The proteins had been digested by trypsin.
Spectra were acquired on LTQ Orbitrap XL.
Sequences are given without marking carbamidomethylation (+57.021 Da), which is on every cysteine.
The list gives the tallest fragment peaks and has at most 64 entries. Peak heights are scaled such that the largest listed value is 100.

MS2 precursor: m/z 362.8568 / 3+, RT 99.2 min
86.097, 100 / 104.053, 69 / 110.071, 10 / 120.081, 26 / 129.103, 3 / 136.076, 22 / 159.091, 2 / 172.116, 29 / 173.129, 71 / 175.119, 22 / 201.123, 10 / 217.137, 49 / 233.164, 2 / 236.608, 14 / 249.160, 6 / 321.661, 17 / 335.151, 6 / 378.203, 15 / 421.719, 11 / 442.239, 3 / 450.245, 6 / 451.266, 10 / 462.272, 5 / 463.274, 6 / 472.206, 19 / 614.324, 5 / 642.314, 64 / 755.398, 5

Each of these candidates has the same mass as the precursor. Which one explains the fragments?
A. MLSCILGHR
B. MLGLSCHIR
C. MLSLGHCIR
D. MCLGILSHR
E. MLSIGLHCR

Selected: E, MLSIGLHCR. Count the b and y ions that match: 4 for A, 2 for B, 6 for C, 1 for D and 9 for E.

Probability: 0.99
Peak assignments: 86.097: L/I immonium, 173.129: int LS-CO, 104.053: M immonium, 642.314: y5, 217.137: a2, 175.119: y1, 472.206: y3, 321.661: y5^2, 378.203: y6^2, 236.608: y3^2, 421.719: y7^2, 110.071: H immonium, 201.123: int LS, 335.151: y2, 755.398: y6